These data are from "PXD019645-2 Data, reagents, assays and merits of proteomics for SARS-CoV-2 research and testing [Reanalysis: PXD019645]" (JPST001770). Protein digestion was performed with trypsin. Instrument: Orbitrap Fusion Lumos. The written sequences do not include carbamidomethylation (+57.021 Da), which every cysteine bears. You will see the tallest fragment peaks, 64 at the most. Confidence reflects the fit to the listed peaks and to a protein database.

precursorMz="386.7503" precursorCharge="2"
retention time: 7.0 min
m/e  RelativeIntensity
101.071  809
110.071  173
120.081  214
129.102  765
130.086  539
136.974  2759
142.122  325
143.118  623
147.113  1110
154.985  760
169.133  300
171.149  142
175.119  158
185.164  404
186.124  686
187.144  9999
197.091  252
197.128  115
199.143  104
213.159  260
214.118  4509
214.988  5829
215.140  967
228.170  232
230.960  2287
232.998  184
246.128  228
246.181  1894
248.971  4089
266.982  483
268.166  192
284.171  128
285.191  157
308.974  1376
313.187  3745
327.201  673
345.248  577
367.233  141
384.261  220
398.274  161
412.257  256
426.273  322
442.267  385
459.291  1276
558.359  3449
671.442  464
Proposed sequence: TLVNVVK (99%)
Modifications: none; Molecular formula: C35H65N9O10; Intensity explained: 49%; Bonds covered: 6 of 6; Observed mass: 771.486 Da; Stretches of unproven order: none
Ions assigned: 129.102 is y1-H2O; 130.086 is y1-NH3; 147.113 is y1; 187.144 is a2; 197.128 is b2-H2O; 215.140 is b2; 228.170 is y2-H2O; 246.181 is y2; 313.187 is int VNV; 327.201 is int LVN; 345.248 is y3; 412.257 is int VNVV; 426.273 is int LVNV; 442.267 is y4-NH3; 459.291 is y4; 558.359 is y5; 671.442 is y6